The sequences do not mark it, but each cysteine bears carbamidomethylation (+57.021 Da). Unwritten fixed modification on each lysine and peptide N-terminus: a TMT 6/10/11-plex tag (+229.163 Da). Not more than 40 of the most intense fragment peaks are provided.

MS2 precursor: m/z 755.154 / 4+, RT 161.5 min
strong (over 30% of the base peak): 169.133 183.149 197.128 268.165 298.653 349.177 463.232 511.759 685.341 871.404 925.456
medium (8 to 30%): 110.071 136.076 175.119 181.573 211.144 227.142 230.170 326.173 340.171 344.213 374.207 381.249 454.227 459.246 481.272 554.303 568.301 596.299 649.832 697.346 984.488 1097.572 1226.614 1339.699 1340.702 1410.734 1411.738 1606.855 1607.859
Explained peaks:
175.12  y1 +R
459.25  y3 +HF
685.34  y5 +PE
871.40  y7 +DA
984.49  y8 +L
1097.57  y9 +L
1226.61  y10 +E
1339.70  y11 +L
1410.73  y12 +A
1606.86  y14 +PV
344.21  b1 +N
481.27  b2 +H
596.30  b3 +D
298.65  b3++
697.35  b4 +T
349.18  b4++
925.46  b6 +LD
463.23  b6++
511.76  b7++ +P
568.30  b8++ +I
649.83  b9++ +Y
1411.74  b10 +L
1607.86  b12 +PV
340.17  b4-H2O++
454.23  b6-H2O++
169.13  int PV-CO
183.15  int PI-CO
197.13  int PV
211.14  int PI
268.17  int PVA
326.17  int LDP
374.21  int PIY
381.25  int LPVA
110.07  H immonium
136.08  Y immonium
230.17  tag ion
1340.70  y11 13C
Proposed sequence: NHDTLDPIYLPVALELLDAPEHFR
Certainty: high
Lower-ranked matches: none close
Theoretical neutral mass: 3016.5861 Da; Intensity explained: 95%; From protein: Transmembrane protein 132A (Tmem132a, Q922P8); Species: Mus musculus; Termini: one end was not made by the enzyme

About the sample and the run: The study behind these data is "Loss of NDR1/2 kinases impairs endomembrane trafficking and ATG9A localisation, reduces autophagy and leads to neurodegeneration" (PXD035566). The biological source of the sample is Mus musculus. Sample details: strain: C57BL/6J background; material: hippocampus; time: postnatal day 20; extract: total proteome (phospho-enrichment flow-through), high-pH reversed-phase fraction; tmt mix: 5 control and 5 Ndr1/2 double knockout hippocampi; fraction: high-pH fraction 4. Peptides were generated by digestion with trypsin. Which instrument and fragmentation? Orbitrap Eclipse and HCD.